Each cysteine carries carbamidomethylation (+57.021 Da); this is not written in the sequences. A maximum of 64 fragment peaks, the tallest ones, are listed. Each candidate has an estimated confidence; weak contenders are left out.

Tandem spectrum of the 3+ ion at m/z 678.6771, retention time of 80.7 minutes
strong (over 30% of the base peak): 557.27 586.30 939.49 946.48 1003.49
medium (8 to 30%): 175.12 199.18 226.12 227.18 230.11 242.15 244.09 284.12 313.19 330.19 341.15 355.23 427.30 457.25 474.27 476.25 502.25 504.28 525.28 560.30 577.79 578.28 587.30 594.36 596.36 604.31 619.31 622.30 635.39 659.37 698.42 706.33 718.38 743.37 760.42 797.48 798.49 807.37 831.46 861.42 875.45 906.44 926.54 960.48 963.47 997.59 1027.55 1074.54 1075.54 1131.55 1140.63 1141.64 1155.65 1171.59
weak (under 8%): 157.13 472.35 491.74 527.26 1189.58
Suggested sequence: LQAYQLQDAGADTVDANLK, 0.99
PTMs: none
Monoisotopic mass: 2033.0065 Da
Species: Mycobacterium tuberculosis
Neutral mass: 2033.009 Da
Peak annotations: {"242.15": "b2", "244.09": "int. DAG", "313.19": "b3", "330.19": "y6²⁺", "476.25": "b4", "502.25": "y10²⁺", "560.30": "y5", "586.30": "b5-H2O", "604.31": "b5", "659.37": "y6", "760.42": "y7", "861.42": "y16²⁺", "875.45": "y8", "946.48": "y9", "960.48": "b8", "1003.49": "y10", "1074.54": "y11", "1075.54": "y11 13C", "1189.58": "y12"}
Probable co-eluting peptide: AIPQDLVDETVR, charge 2, m/z 678.36; its peaks: y1 175.12, y4 504.28, y5 619.31, y6 718.38, y7 831.46, y10 1171.59

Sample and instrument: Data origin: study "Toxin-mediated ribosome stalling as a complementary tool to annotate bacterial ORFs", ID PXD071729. Sampled organism(s): Mycobacterium tuberculosis H37Rv. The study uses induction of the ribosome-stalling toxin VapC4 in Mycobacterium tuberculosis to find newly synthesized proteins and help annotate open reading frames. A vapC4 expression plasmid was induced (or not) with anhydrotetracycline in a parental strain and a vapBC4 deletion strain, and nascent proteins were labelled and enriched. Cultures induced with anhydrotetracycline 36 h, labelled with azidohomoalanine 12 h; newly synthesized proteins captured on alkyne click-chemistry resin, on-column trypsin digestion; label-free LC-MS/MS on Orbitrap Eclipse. Proteolysis: trypsin. MS/MS acquired on Orbitrap Eclipse.